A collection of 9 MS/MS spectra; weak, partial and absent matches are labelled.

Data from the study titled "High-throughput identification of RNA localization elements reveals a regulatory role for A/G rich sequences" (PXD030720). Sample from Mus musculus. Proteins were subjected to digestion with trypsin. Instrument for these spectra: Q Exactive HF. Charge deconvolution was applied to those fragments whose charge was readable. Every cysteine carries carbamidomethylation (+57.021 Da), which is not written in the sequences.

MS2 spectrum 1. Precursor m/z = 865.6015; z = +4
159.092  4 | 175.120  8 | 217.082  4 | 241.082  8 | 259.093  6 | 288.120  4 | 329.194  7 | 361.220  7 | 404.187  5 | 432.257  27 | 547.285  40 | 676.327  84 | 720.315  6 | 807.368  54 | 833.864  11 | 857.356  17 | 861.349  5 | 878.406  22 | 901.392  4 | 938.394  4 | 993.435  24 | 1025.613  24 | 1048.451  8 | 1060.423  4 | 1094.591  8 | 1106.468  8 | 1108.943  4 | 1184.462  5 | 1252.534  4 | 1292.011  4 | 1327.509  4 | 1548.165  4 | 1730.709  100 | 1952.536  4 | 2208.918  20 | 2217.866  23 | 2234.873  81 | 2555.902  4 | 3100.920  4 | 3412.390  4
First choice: EEEDGNKVEEEDGTKGEDEDMTDAMEDASVR
Confidence: 0.90
Molecular formula: C134H211N37O66S2 | Matched intensity: 62% | Protein: RRP12-like protein (Rrp12, Q6P5B0) | Taxon: Mus musculus | Stretches of unproven order: E3-V8, E9-E17, D18-E19, M21-T22, S29-V30
Matched peaks:
676.327 → y_6
2234.873 → b_20
807.368 → y_7
547.285 → y_5
432.257 → y_4
993.435 → y_9
2217.866 → b_20-NH3
878.406 → y_8
241.082 → b_2-H2O
175.120 → y_1
361.220 → y_3
259.093 → b_2
404.187 → y_7(2+)
938.394 → b_17(2+)
1108.943 → b_20-H2O(2+)
288.120 → internal TDA
1060.423 → b_19(2+)
217.082 → internal TD
901.392 → b_8

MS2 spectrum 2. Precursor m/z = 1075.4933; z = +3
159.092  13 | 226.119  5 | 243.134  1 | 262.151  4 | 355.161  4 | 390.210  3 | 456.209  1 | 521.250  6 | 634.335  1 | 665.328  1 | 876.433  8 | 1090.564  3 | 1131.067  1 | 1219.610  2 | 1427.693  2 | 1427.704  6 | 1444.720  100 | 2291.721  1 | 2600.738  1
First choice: VEMGTSSQNDVDMSWIPQETLNQIMQSR
Confidence: 0.90
Molecular formula: C133H214N38O49S3 | Matched intensity: 94% | Protein: Translocon-associated protein subunit alpha (Ssr1, A0A286YCT4) | Taxon: Mus musculus | Stretches of unproven order: V1-I16, P17-Q18, T20-L21, N22-Q23, S27-R28
Matched peaks:
1444.720 → y_12
159.092 → W immonium
876.433 → y_7
521.250 → y_4
226.119 → internal PQ
262.151 → y_2
355.161 → internal PQE
1090.564 → y_9
390.210 → y_3
1219.610 → y_10
1427.693 → y_12-NH3
634.335 → y_5
665.328 → y_11-H2O(2+)
456.209 → internal PQET

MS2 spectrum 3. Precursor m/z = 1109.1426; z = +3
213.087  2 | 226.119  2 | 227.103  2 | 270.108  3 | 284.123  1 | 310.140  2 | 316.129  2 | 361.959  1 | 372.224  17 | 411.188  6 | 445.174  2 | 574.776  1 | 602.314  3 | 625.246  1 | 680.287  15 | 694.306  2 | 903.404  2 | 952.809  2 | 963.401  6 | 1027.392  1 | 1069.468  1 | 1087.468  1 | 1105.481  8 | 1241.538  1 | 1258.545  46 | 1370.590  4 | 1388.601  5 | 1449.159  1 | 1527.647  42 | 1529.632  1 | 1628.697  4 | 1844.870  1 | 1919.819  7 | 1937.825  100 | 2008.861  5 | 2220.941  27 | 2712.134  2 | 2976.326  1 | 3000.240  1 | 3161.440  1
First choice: WEELSTSGSQPDAPPDTPGDPEEGEDTEPQK
Confidence: 0.90
Molecular formula: C139H205N35O60 | Matched intensity: 88% | Protein: Bifunctional polynucleotide phosphatase/kinase (Pnkp, Q9JLV6) | Taxon: Mus musculus | Stretches of unproven order: W1-E2, L4-Q10, P11-D12, P14-D16, P18-D20, P21-E23, G24-D26, T27-E28, P29-K31
Matched peaks:
1937.825 → y_18
1258.545 → y_11
1527.647 → y_14
2220.941 → y_21
372.224 → y_3
1105.481 → b_10
1919.819 → y_18-H2O
411.188 → internal PPDT
2008.861 → y_19
1388.601 → b_13
1628.697 → y_15
1370.590 → b_13-H2O
270.108 → internal PGD
602.314 → y_5
226.119 → internal QP
227.103 → internal PE
310.140 → internal PPD
316.129 → b_2
903.404 → y_8
213.087 → internal PD
445.174 → b_3
1087.468 → b_10-H2O
625.246 → internal PGDPEE
284.123 → internal PDA

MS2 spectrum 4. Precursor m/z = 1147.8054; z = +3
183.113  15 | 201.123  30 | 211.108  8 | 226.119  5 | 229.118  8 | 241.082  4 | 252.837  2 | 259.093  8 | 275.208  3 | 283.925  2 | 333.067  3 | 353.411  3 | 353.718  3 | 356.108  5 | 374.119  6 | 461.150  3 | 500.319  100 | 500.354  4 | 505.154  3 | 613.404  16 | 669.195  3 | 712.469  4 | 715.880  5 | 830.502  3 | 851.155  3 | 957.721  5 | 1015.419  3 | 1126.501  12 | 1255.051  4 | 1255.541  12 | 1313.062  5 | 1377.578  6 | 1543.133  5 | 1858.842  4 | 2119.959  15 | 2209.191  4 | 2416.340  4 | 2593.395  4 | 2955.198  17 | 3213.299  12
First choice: EVEEDSEDEEMSEDEDDSSGEEEVVIPQKK
Confidence: 0.90
Molecular formula: C137H213N33O68S | Matched intensity: 69% | Protein: Nucleolin (Ncl, P09405) | Taxon: Mus musculus | Stretches of unproven order: E1-V2, D5-D8, E9-M11, S12-V24, P27-Q28
Matched peaks:
500.319 → y_4
201.123 → a_2
2955.198 → y_26
613.404 → y_5
2119.959 → y_19
3213.299 → y_28
211.108 → b_2-H2O
259.093 → internal EE
229.118 → b_2
374.119 → internal EED
356.108 → internal EED-H2O
226.119 → internal PQ
241.082 → internal EE-H2O
1255.051 → y_22(2+)
712.469 → y_6
275.208 → y_2
461.150 → internal EEDS

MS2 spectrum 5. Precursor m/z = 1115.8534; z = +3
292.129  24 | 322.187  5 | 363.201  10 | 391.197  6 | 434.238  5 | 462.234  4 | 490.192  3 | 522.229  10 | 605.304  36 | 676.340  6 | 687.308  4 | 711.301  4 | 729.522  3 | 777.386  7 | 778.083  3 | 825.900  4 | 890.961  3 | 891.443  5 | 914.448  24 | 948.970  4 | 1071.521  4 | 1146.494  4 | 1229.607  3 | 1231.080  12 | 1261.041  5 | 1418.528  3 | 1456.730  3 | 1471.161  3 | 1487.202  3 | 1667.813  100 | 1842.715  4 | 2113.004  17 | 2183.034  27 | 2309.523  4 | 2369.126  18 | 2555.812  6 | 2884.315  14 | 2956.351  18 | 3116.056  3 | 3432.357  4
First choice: AGYVASENGQWATDDIPDNLNSIHTAPGEFR
Confidence: 0.90
Molecular formula: C145H213N41O51 | Matched intensity: 70% | Protein: Double-stranded RNA-specific adenosine deaminase (Adar, Q99MU3) | Taxon: Mus musculus | Stretches of unproven order: A1-Y3, S6-Q10, A12-D15, P17-I23, P27-E29, F30-R31
Matched peaks:
1667.813 → y_15
605.304 → y_5
2183.034 → y_20
914.448 → y_8
292.129 → b_3
2369.126 → y_21
2884.315 → y_26
363.201 → a_4
777.386 → y_7
391.197 → b_4
676.340 → y_6
322.187 → y_2
434.238 → a_5
825.900 → y_15-NH3(2+)
462.234 → b_5
1146.494 → b_11-NH3
890.961 → y_16(2+)

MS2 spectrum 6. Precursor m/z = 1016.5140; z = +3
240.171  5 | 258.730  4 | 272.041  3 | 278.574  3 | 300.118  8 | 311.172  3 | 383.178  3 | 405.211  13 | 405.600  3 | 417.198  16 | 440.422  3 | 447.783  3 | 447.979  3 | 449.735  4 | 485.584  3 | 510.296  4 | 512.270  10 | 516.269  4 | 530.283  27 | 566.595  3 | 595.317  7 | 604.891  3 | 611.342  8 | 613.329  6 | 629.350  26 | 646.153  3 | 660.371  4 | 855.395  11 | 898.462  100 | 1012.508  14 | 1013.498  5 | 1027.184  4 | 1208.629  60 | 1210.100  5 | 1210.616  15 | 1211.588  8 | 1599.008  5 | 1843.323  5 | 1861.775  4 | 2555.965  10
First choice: TSEVLVPSNGTANNVVQEPVNPPADISGNK
Confidence: 0.60
Matched peaks:
898.462 → y_9
1208.629 → y_12
530.283 → b_5
629.350 → b_6
417.198 → b_4
1012.508 → y_10
405.211 → y_4
512.270 → b_5-H2O
611.342 → b_6-H2O
300.118 → b_3-H2O
1210.100 → y_24(2+)
449.735 → y_9(2+)
311.172 → internal PVN

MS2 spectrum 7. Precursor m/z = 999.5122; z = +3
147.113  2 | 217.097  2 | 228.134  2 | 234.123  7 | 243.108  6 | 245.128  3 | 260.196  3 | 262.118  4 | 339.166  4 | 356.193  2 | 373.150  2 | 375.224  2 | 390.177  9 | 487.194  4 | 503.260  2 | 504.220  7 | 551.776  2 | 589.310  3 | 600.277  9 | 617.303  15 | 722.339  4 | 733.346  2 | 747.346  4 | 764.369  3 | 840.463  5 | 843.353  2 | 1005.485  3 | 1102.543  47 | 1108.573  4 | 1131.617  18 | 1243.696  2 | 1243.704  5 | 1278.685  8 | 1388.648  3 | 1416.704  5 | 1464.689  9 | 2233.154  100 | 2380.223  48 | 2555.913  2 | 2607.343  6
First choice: NFQNIFPPSATLHLSNIPPSVTMDDLK
Confidence: 0.90
Molecular formula: C135H210N34O41S | Matched intensity: 83% | Protein: Polypyrimidine tract-binding protein 3 (Ptbp3, Q8BHD7) | Taxon: Mus musculus | Stretches of unproven order: N1-F2, P7-L14, S15-I17, P19-V21, T22-D24
Matched peaks:
2233.154 → y_21
2380.223 → y_22
1102.543 → y_10
617.303 → b_5
390.177 → b_3
600.277 → b_5-NH3
234.123 → a_2
504.220 → b_4
2607.343 → y_24
243.108 → internal QN
1416.704 → y_13
747.346 → b_6-NH3
722.339 → y_6
487.194 → b_4-NH3
262.118 → b_2
1108.573 → y_21-NH3(2+)
1005.485 → y_9
589.310 → a_5
245.128 → internal FP
764.369 → b_6
260.196 → y_2
356.193 → internal QNI
551.776 → y_10(2+)
503.260 → internal FQNI
373.150 → b_3-NH3
228.134 → internal NI
147.113 → y_1
375.224 → y_3

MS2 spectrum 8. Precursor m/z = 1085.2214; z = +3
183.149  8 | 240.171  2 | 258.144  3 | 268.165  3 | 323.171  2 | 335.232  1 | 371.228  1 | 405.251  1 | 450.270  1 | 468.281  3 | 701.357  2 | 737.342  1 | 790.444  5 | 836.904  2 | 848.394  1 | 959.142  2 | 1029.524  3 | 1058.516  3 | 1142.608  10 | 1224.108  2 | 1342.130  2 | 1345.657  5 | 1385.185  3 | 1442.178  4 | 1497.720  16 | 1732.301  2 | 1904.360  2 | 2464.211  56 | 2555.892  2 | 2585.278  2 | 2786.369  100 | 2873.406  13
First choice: LGPISPPQPPSVSAWNKPLTSFGSATSSEGTR
Confidence: 0.60
Matched peaks:
2786.369 → y_27
2464.211 → y_24
1497.720 → y_15
2873.406 → y_28
1142.608 → b_22-H2O(2+)
790.444 → b_8
268.165 → b_3
468.281 → b_5
1385.185 → y_27-NH3(2+)
258.144 → internal VSA
240.171 → a_3
323.171 → internal PPQ
450.270 → b_5-H2O
737.342 → y_7

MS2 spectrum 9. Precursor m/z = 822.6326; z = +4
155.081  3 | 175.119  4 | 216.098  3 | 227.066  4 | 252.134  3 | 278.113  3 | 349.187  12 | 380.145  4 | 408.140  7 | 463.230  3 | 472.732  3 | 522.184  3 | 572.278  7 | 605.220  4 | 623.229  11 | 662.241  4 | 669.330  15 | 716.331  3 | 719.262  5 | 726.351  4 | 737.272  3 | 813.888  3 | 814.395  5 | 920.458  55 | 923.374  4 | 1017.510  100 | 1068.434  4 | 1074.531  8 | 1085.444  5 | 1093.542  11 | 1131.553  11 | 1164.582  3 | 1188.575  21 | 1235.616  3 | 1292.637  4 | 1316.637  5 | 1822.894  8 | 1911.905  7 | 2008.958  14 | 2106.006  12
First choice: [Acetyl]-SDYNTGGPPPGPPPPAGGGGGAAGAGGGPPPGPPGAGDR
Confidence: 0.90
Molecular formula: C141H207N43O49 | Matched intensity: 87% | Protein: Far upstream element-binding protein 2 (Khsrp, Q3U0V1) | Taxon: Mus musculus | Stretches of unproven order: S1-Y3, P8-G11, P15-A23, G24-A25, P34-D38
Matched peaks:
1017.510 → y_11
920.458 → y_10
1188.575 → y_14
669.330 → y_7
2008.958 → y_26
349.187 → internal GPPP
2106.006 → y_27
623.229 → b_5
1131.553 → y_13
1074.531 → y_12
1911.905 → y_25
572.278 → y_6
408.140 → b_3
719.262 → b_7-H2O
1085.444 → b_11
1316.637 → y_16
380.145 → a_3
175.119 → y_1
726.351 → y_8
1068.434 → b_11-NH3
662.241 → b_6-H2O
227.066 → b_2-H2O
605.220 → b_5-H2O
278.113 → internal YN
737.272 → b_7
155.081 → internal GP
216.098 → internal NT
522.184 → b_4
252.134 → internal GPP